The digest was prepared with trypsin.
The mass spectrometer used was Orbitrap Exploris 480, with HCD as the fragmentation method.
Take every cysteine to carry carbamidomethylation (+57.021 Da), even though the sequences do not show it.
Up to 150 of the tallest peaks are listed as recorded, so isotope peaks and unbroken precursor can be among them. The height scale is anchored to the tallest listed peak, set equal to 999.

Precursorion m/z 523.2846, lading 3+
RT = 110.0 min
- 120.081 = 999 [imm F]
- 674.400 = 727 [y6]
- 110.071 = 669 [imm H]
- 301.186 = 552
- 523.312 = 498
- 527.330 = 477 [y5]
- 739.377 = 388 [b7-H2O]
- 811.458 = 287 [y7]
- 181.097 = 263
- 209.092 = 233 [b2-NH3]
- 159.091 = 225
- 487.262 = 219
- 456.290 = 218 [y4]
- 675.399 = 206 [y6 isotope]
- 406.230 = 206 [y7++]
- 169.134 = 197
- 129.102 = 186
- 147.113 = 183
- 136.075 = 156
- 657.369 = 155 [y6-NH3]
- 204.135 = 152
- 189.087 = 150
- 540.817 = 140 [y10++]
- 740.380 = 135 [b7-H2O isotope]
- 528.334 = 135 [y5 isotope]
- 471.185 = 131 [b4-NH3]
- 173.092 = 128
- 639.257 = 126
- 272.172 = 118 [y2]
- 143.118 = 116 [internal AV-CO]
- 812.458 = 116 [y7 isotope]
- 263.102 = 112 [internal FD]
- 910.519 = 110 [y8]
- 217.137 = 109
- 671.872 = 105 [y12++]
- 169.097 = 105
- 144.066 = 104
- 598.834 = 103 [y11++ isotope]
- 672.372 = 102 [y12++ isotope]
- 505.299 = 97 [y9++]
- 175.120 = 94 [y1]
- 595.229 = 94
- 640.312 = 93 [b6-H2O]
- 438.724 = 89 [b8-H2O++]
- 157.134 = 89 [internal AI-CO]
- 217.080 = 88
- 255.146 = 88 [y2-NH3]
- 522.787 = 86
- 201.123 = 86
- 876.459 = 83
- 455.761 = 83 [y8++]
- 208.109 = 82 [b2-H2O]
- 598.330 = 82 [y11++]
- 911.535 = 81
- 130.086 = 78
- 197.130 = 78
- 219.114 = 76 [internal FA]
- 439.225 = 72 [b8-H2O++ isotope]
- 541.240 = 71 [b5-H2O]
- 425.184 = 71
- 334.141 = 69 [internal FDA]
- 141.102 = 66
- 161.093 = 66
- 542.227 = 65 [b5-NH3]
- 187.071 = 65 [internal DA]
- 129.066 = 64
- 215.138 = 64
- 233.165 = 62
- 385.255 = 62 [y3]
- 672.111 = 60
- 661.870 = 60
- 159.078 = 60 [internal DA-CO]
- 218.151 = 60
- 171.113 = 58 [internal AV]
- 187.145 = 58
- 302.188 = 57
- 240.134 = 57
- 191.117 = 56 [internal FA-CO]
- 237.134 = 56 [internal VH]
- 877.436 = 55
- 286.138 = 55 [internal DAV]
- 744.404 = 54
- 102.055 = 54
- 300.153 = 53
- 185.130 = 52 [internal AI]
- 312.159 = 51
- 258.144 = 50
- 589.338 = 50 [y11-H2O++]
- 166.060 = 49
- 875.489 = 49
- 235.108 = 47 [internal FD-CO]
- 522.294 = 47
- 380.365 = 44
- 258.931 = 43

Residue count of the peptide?
14 residues long.

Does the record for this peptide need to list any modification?
No, none to report.

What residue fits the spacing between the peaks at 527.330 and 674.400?
Peak-to-peak difference 147.070; matches phenylalanine (F), residue mass 147.068.

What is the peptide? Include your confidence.
QPFDAVVHFAAIPR
Reliability: high, 99%

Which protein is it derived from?
Dehydratase/oxidoreductase (RL1758, Q1MIF7, Rhizobium johnstonii), residues 75 to 88 (not unique: other genes encoding it, 16).

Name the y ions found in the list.
y1, y2, y3, y4, y5, y6, y7, y8, y9, y10, y11 and y12.